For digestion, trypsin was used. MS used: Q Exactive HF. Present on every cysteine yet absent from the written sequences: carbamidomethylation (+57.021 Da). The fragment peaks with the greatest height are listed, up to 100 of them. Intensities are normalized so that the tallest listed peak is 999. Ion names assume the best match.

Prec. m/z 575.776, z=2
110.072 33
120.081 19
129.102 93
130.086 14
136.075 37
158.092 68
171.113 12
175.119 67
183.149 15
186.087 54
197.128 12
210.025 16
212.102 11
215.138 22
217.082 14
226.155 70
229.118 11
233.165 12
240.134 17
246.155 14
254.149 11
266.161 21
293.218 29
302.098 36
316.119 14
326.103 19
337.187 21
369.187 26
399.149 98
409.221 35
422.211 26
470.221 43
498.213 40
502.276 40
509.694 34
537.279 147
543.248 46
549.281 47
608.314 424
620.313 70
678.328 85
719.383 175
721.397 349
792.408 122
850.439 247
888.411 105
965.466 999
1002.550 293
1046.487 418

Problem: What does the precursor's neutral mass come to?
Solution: First m/z − 1.00728, then × 2: 1149.537 Da.

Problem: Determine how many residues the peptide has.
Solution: A total of 10 residues.

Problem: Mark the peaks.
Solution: y1 (175.12) | y2 (246.16) | y3 (409.22) | y4 (537.28) | y5 (608.31) | y6 (721.40) | y7 (850.44) | y8 (965.47) | b2 (186.09) | a2 (158.09) | imm Y (136.08)

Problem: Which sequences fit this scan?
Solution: NADELAQYAR
ID confidence: 99%

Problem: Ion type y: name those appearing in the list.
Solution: y1, y2, y3, y4, y5, y6, y7 and y8.

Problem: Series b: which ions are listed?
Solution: b2.

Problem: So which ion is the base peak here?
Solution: Ion y8 is the peak at m/z 965.466: the last 8 residues (DELAQYAR), charge 1+.

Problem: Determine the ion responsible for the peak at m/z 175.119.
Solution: That peak, m/z 175.119, is y1: the last residue (R), charge 1+.